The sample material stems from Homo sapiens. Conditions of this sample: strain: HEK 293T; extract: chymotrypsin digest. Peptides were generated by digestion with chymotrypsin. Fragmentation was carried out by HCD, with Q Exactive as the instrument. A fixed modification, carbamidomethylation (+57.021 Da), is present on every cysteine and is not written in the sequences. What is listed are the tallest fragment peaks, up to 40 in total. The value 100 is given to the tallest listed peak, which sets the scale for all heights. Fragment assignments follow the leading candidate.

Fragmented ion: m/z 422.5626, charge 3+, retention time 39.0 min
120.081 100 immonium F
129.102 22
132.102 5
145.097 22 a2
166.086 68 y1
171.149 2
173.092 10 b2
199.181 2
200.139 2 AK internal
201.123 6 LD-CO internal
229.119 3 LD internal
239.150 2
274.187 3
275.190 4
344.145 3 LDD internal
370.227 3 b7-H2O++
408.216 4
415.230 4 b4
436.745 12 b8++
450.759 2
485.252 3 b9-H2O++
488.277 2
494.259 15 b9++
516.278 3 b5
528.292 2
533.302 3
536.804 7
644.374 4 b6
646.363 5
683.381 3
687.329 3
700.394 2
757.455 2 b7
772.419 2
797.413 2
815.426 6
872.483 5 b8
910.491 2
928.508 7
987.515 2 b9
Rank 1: TAKNTKLDDLF
Reliability: 0.99
Mods: none; Elemental formula: C56H92N14O19; Calculated mass: 1264.6663 Da; Error: -0.3 ppm; Share of listed intensity explained: 74%; Protein match: Leucine-rich PPR motif-containing protein, mitochondrial (LRPPRC, P42704); Position in protein: 1345-1355; Neutral mass: 1264.666 Da; Residues whose order the peaks leave open: T1-A2, K3-N4